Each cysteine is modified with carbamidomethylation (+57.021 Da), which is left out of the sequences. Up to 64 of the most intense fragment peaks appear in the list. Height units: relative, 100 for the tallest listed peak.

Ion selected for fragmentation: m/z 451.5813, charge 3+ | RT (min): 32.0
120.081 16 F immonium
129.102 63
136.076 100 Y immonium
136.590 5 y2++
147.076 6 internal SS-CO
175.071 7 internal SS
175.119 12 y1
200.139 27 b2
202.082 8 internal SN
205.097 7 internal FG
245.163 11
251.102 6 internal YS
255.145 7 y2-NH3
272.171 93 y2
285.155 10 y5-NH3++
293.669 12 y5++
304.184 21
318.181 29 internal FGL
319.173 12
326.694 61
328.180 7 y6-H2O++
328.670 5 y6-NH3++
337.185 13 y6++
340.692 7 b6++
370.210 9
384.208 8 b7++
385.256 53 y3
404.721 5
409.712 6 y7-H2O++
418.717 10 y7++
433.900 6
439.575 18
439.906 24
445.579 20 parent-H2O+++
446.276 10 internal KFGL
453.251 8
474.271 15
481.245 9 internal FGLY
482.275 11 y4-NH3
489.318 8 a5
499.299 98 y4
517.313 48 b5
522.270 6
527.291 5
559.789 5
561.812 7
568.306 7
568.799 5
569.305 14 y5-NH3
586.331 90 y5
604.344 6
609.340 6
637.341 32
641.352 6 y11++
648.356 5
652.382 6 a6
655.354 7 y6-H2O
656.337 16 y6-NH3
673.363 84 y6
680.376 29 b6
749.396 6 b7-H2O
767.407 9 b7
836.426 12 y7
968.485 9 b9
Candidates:
1. AKFGLYSSNLPR, probability 99%
PTMs: none; Precursor error: -2.0 ppm; Share of listed intensity explained: 74%; Backbone bonds with an ion: 9 of 11

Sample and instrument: Sample details: run type: standard. Fragmentation type: HCD. Material: synthetic peptides.